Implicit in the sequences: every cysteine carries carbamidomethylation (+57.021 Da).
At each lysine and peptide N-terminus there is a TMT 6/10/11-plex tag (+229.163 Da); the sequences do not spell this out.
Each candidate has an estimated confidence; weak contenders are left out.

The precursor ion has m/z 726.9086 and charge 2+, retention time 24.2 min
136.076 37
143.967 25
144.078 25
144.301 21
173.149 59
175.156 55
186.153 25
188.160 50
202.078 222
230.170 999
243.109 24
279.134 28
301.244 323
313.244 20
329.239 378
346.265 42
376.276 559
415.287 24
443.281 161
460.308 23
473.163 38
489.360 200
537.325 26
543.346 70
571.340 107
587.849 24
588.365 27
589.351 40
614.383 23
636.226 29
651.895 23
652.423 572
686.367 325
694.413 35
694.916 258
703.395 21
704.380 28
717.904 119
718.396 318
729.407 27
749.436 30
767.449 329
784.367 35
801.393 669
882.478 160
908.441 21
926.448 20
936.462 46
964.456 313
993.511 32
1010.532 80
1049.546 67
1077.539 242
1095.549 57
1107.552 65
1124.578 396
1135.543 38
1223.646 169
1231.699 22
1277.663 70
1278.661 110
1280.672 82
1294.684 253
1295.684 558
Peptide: VNQDDYIK (confidence 0.99)
Modified residues: only the fixed ones
Theoretical neutral mass: 1451.8026 Da
Mass error: +0.0 ppm
Matched intensity: 72%
Cleavages seen: 7 of 7
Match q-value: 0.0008
Observed mass: 1451.803 Da
Order not fixed by the main ion series: none
Peak labels:
136.076 37 immonium Y
143.967 25 ?
144.078 25 ?
144.301 21 ?
173.149 59 ?
175.156 55 ?
186.153 25 ?
188.160 50 ?
202.078 222 ?
230.170 999 intact tag
243.109 24 internal NQ
279.134 28 ?
301.244 323 a1+
313.244 20 ?
329.239 378 b1+
346.265 42 ?
376.276 559 y1+
415.287 24 a2+
443.281 161 b2+
460.308 23 ?
473.163 38 internal NQDD
489.360 200 y2+
537.325 26 ?
543.346 70 a3+
571.340 107 b3+
587.849 24 ?
588.365 27 ?
589.351 40 ?
614.383 23 ?
636.226 29 ?
651.895 23 ?
652.423 572 y3+
686.367 325 b4+
694.413 35 ?
694.916 258 ?
703.395 21 ?
704.380 28 ?
717.904 119 precursor-H2O++
718.396 318 precursor-NH3++
729.407 27 ?
749.436 30 y4-H2O+
767.449 329 y4+
784.367 35 b5-NH3+
801.393 669 b5+
882.478 160 y5+
908.441 21 ?
926.448 20 ?
936.462 46 a6+
964.456 313 b6+
993.511 32 y6-NH3+
1010.532 80 y6+
1049.546 67 a7+
1077.539 242 b7+
1095.549 57 ?
1107.552 65 y7-NH3+
1124.578 396 y7+
1135.543 38 ?
1223.646 169 ?
1231.699 22 ?
1277.663 70 ?
1278.661 110 ?
1280.672 82 ?
1294.684 253 ?
1295.684 558 ?

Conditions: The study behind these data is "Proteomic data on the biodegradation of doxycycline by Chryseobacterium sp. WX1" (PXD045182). The material is from Chryseobacterium sp. P567. Recorded for this sample: strain: WX1; material: cells; time: 24 h; medium: doxycycline degradation medium. Proteins were subjected to digestion with trypsin. The mass spectrometer used was Orbitrap Exploris 480, with HCD as the fragmentation method.